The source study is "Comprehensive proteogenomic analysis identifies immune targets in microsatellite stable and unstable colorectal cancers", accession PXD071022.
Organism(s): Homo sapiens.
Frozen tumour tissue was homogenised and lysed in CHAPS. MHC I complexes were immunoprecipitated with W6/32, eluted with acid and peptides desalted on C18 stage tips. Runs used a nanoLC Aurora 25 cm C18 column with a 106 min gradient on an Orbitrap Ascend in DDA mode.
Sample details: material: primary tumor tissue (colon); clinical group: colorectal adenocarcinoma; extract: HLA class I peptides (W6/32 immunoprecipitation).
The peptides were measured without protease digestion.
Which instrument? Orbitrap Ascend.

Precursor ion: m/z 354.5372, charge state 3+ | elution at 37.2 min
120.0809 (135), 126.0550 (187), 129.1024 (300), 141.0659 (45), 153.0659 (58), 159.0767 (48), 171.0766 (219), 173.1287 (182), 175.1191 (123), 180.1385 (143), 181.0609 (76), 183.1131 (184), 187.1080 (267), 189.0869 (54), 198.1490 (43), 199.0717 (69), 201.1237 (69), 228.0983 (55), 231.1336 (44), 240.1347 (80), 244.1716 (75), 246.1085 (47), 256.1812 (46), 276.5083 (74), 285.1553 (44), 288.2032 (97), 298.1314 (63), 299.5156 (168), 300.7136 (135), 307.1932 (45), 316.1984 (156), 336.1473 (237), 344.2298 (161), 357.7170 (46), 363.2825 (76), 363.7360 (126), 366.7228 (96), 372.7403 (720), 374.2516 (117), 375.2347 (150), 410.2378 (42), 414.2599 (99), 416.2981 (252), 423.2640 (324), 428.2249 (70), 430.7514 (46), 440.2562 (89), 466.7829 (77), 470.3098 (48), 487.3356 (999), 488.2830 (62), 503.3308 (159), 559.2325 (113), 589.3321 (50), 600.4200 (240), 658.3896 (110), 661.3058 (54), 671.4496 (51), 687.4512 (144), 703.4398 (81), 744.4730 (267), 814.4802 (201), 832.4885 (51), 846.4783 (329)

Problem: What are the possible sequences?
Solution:
- ESTGSIAKRL, 99%

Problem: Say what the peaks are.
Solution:
ion	m/z
y4	487.3356
y7²⁺	372.7403
y8²⁺	423.2640
y7	744.4730
y3	416.2981
y5	600.4200
internal SI-H2O	183.1131
internal SI-CO	173.1287
y6²⁺	344.2298
y6	687.4512
y5²⁺	300.7136
y7-H2O²⁺	363.7360
y8-H2O²⁺	414.2599
y2	288.2032
y9²⁺	466.7829
y4²⁺	244.1716
b2-H2O	199.0717
internal SI	201.1237
internal STG-H2O	228.0983
a2	189.0869
y4-NH3	470.3098
internal TG	159.0767
internal STG	246.1085
internal TG-H2O	141.0659